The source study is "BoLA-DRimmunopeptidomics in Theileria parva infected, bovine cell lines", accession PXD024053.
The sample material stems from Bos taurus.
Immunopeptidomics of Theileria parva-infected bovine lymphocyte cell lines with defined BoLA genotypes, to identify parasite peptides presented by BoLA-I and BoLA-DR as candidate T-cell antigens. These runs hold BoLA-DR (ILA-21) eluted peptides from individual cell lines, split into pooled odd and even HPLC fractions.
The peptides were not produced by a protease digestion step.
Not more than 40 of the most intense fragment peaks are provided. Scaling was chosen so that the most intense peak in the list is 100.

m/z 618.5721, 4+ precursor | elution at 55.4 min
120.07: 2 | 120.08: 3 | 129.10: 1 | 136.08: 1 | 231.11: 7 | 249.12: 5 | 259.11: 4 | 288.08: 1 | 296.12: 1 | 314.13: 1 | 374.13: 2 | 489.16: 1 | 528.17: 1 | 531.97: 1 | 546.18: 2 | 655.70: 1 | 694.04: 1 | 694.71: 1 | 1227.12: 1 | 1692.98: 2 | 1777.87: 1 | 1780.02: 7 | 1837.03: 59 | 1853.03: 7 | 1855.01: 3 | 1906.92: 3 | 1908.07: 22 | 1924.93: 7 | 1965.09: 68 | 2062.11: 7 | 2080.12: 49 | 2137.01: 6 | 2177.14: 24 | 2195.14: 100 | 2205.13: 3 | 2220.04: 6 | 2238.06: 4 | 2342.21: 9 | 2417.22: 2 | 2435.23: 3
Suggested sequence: EFDDGAGSVLRIQPLRVQRDEA (90%)
Molecular formula: C105H171N33O36; Theoretical neutral mass: 2470.2564 Da; Precursor error: +1.1 ppm; Protein's organism: Bos taurus; Measured neutral mass: 2470.259 Da
Labelled peaks: immonium F at 120.08 | a2+ at 249.12 | b2-H2O+ at 259.11 | internal DDG at 288.08 | b3-H2O+ at 374.13 | b4-H2O+ at 489.16 | y13+++ at 531.97 | b5-H2O+ at 546.18 | y18+++ at 655.70 | y19+++ at 694.04 | y14+ at 1692.98 | y15+ at 1780.02 | y16+ at 1837.03 | y17+ at 1908.07 | y18+ at 1965.09 | y19-H2O+ at 2062.11 | y19+ at 2080.12 | y20-H2O+ at 2177.14 | y20+ at 2195.14 | y21+ at 2342.21
Likely co-fragmented peptide: NPTKDGDDAHEAKLIATFPDTLT [z=4] - y1+ at 120.07 | b17+ at 1777.87 | b18+ at 1924.93 | b20+ at 2137.01 | b21+ at 2238.06